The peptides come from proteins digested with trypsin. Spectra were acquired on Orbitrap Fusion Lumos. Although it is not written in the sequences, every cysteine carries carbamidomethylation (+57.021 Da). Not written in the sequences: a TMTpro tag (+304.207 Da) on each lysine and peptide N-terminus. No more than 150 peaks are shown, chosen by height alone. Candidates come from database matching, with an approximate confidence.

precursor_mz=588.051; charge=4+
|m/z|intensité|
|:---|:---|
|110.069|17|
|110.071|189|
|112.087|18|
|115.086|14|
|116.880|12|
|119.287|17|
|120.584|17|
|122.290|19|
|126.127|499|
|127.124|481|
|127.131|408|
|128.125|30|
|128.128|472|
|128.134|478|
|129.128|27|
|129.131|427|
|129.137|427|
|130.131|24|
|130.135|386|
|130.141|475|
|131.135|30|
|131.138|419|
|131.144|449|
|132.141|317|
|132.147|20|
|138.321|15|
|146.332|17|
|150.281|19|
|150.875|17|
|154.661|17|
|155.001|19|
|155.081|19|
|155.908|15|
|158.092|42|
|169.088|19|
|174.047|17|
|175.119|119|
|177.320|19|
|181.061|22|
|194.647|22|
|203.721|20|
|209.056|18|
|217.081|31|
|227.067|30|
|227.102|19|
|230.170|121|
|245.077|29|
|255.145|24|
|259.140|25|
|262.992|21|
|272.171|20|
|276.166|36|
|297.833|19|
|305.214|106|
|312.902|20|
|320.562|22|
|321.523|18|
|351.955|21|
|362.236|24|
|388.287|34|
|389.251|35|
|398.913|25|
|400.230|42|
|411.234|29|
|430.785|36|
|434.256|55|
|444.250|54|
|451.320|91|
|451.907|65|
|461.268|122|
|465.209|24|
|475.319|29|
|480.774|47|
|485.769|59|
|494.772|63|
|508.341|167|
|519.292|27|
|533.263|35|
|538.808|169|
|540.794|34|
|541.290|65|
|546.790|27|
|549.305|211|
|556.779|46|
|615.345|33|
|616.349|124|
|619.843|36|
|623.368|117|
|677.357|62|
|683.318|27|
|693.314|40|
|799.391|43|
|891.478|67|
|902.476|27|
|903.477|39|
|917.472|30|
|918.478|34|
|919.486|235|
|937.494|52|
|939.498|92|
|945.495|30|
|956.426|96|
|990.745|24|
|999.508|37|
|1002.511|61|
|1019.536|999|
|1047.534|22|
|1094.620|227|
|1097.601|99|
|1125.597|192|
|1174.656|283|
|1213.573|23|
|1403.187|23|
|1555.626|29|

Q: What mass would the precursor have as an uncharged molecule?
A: By the relation M = (m/z − 1.00728) × 4, M is 2348.175 Da.

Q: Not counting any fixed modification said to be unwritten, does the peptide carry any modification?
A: No.

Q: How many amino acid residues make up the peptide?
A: Its length is 15 residues.

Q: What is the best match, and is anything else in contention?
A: EARPETHLDEDEDGK
Est. probability: 0.99

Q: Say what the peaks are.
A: y1 451.320; y2 508.341; y3 623.368; b1 434.256; b5++ 444.250; b6++ 494.772; b7 1125.597; b8++ 619.843; b9++ 677.357; b9+++ 451.907; b11++ 799.391; b11+++ 533.263; b6-H2O++ 485.769; a7 1097.601; int(PETH) 465.209; immonium H 110.071; immonium R-NH3 112.087; intact tag 305.214; reporter 126.127; reporter 127.124; reporter 127.131; reporter 128.125; reporter 128.128; reporter 128.134; reporter 129.128; reporter 129.131; reporter 129.137; reporter 130.131; reporter 130.135; reporter 130.141; reporter 131.135; reporter 131.138; reporter 131.144; reporter 132.141; reporter 132.147

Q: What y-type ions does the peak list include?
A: y1, y2 and y3.